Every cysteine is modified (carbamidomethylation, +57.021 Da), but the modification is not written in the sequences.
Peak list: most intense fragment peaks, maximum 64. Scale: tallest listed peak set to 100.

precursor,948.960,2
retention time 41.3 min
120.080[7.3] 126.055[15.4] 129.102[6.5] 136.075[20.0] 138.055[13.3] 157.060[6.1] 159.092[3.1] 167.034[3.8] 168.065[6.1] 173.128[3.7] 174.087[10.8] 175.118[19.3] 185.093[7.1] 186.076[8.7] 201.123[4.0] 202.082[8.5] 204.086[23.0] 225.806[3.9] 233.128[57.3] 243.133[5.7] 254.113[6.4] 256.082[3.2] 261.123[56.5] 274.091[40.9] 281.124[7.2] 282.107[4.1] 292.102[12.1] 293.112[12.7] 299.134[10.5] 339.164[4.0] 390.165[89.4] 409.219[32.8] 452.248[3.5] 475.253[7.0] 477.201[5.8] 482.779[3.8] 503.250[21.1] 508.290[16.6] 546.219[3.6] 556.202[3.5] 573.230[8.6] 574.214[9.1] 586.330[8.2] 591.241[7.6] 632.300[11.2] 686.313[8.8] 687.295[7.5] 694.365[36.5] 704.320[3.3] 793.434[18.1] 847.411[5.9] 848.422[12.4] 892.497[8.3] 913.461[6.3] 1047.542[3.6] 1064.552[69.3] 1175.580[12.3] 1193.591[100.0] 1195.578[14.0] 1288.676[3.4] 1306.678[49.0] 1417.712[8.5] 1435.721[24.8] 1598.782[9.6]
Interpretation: NSPYEIEN(+0.98)GVVWVSFR
Chance of being right: 0.99
PTMs: deamidation on N8
Molecular formula: C87H125N21O27
From protein: Fibrinogen alpha chain (FGA, P02671)
Protein's organism: Homo sapiens
Precursor neutral mass: 1895.905 Da
Residues the ladder does not order: N1-S2, N8-G9, S14-F15
Peaks accounted for: 120.080 imm. F; 136.075 imm. Y; 159.092 imm. W; 174.087 a2; 175.118 y1; 185.093 internal-SP; 202.082 b2; 233.128 internal-PY-CO; 243.133 internal-EI; 261.123 internal-PY; 281.124 b3-H2O; 282.107 b3-NH3; 293.112 internal-YE; 299.134 b3; 390.165 internal-PYE; 409.219 y3; 477.201 internal-SPYE; 503.250 internal-PYEI; 508.290 y4; 573.230 b5-H2O; 574.214 b5-NH3; 591.241 b5; 686.313 b6-H2O; 687.295 b6-NH3; 694.365 y5; 704.320 b6; 793.434 y6; 848.422 y14++; 892.497 y7; 1064.552 y9; 1175.580 y10-H2O; 1193.591 y10; 1288.676 y11-H2O; 1306.678 y11; 1417.712 y12-H2O; 1435.721 y12; 1598.782 y13

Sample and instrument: Species sampled: Homo sapiens. The sample: material: urine; clinical group: healthy; extract: protein fraction (ultrafiltration retentate, digested); fraction: fraction 3-5; method: LC-MS/MS, Q Exactive. Ions fragmented via HCD.